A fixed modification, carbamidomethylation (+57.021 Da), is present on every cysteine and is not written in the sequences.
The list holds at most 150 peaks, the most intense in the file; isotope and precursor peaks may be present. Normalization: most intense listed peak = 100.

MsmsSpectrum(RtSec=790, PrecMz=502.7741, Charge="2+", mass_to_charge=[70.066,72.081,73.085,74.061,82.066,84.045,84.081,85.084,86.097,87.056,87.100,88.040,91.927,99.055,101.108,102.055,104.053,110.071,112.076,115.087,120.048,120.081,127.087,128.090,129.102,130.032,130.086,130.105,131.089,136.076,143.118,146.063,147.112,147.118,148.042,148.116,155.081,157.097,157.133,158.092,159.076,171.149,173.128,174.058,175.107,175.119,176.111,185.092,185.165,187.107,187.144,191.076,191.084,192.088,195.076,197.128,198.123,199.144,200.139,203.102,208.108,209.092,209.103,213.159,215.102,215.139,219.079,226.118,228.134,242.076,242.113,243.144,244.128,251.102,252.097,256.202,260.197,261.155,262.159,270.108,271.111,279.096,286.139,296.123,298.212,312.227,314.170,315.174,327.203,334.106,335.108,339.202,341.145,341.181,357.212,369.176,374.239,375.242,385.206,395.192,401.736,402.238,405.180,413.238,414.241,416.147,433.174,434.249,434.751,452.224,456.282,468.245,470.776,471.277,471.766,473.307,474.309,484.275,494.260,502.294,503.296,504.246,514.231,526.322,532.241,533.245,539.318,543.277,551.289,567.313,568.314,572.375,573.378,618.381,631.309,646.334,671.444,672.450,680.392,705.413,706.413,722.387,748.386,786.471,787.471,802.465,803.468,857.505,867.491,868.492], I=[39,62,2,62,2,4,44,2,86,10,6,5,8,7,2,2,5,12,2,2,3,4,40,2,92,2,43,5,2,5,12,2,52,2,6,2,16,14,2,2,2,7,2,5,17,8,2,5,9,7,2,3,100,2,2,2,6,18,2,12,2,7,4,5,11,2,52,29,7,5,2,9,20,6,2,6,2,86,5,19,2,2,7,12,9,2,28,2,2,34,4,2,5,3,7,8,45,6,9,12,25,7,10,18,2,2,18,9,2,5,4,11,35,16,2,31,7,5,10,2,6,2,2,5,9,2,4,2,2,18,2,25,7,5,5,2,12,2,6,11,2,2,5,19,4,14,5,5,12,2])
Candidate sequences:
- M[Oxidation]ADVVVINK - 0.99
Formula: C43H77N11O14S
Monoisotopic mass: 1003.5372 Da
Error: -3.6 ppm
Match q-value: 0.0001
Precursor neutral mass: 1003.534 Da
Order not shown by the fragments: none
Labelled peaks: {"72.081": "imm. V", "73.085": "imm. V isotope", "84.081": "imm. K-NH3", "85.084": "imm. K-NH3 isotope", "86.097": "imm. L/I", "87.056": "imm. N", "87.100": "imm. L/I isotope", "88.040": "imm. D", "101.108": "imm. K", "104.053": "imm. M", "120.048": "a1+", "129.102": "y1-H2O+", "130.086": "y1-NH3+", "130.105": "y1-H2O+ isotope", "131.089": "y1-NH3+ isotope", "147.112": "y1+", "148.116": "y1+ isotope", "155.081": "b2-CH4SO+", "171.149": "internal VV-CO", "185.165": "internal VI-CO", "187.107": "internal DV-CO", "191.084": "a2+", "192.088": "a2+ isotope", "199.144": "internal VV", "200.139": "internal IN-CO", "213.159": "internal VI", "215.102": "internal DV", "219.079": "b2+", "228.134": "internal IN", "243.144": "y2-H2O+", "244.128": "y2-NH3+", "261.155": "y2+", "262.159": "y2+ isotope", "270.108": "b3-CH4SO+", "271.111": "b3-CH4SO+ isotope", "286.139": "internal ADV", "298.212": "internal VVV", "312.227": "internal VVI", "314.170": "internal DVV", "315.174": "internal DVV isotope", "327.203": "internal VIN", "334.106": "b3+", "335.108": "b3+ isotope", "357.212": "y3-NH3+", "369.176": "b4-CH4SO+", "374.239": "y3+", "375.242": "y3+ isotope", "385.206": "internal ADVV", "405.180": "a4+", "413.238": "internal DVVV", "414.241": "internal DVVV isotope", "433.174": "b4+", "456.282": "y4-NH3+", "468.245": "b5-CH4SO+", "470.776": "precursor-CH4SO++", "471.277": "precursor-CH4SO++ isotope", "473.307": "y4+", "474.309": "y4+ isotope", "494.260": "precursor-NH3++", "504.246": "a5+", "514.231": "b5-H2O+", "532.241": "b5+", "533.245": "b5+ isotope", "567.313": "b6-CH4SO+", "568.314": "b6-CH4SO+ isotope", "572.375": "y5+", "573.378": "y5+ isotope", "631.309": "b6+", "671.444": "y6+", "672.450": "y6+ isotope", "680.392": "b7-CH4SO+", "786.471": "y7+", "787.471": "y7+ isotope", "857.505": "y8+"}

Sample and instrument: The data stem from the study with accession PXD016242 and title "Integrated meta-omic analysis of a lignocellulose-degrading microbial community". Sample details: organism: SEM1b microbial consortium (Ruminiclostridium thermocellum, Coprothermobacter proteolyticus, Methanothermobacter thermautotrophicus and others); material: cells from culture; medium: spruce cellulose medium; time: 18 h. Proteins were digested with trypsin. The fragmentation method was HCD, and the measurements were made on Q Exactive.